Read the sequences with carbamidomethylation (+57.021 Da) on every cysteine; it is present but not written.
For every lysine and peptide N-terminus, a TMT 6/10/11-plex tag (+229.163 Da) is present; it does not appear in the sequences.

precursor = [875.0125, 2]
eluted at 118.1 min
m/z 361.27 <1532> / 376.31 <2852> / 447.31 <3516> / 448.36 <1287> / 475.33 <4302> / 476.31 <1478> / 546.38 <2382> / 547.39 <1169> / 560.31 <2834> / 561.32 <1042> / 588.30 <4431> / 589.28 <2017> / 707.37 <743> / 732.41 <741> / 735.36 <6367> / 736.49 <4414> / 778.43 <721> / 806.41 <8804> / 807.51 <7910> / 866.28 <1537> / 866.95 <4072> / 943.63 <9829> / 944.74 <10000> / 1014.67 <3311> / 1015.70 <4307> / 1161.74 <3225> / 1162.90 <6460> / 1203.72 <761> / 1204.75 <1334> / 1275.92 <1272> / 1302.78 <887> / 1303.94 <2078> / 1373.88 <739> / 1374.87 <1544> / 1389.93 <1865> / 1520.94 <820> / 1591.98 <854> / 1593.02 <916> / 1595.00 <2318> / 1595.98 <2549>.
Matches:
- MNIFAPNSVVAK, probability 0.99
Formula: C74[13C]8H135N17[15N]2O20S
Calculated monoisotopic mass: 1748.0061 Da
Precursor error: +2.5 ppm
Share of listed intensity explained: 57%
Bond coverage: 9 of 11
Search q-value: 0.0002
Protein match: 60S ribosomal protein L18a (PAPYR_6973, A0ABQ8UL49)
Location: 25-36
Precursor neutral mass: 1748.010 Da
Explained peaks: 361.27 (b1+), 376.31 (y1+), 447.31 (y2+ or a2+), 475.33 (b2+), 476.31 (b2+ isotope), 546.38 (y3+), 547.39 (y3+ isotope), 560.31 (a3+), 588.30 (b3+), 589.28 (b3+ isotope), 707.37 (a4+), 732.41 (y5+), 735.36 (b4+), 778.43 (a5+), 806.41 (b5+), 866.28 (precursor-H2O++), 866.95 (precursor-NH3++), 943.63 (y7+), 1014.67 (y8+), 1161.74 (y9+), 1203.72 (b9+), 1302.78 (b10+), 1373.88 (b11+)

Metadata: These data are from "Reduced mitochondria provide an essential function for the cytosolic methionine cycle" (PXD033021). The specimen is from Paratrimastix pyriformis. The sample: material: cells; tmt channels: differential centrifugation subcellular fractions (LOPIT). Digestion was done with trypsin. Instrument: Orbitrap Fusion (fragmentation by CID). The fragment scans are low resolution (about ±0.5 m/z).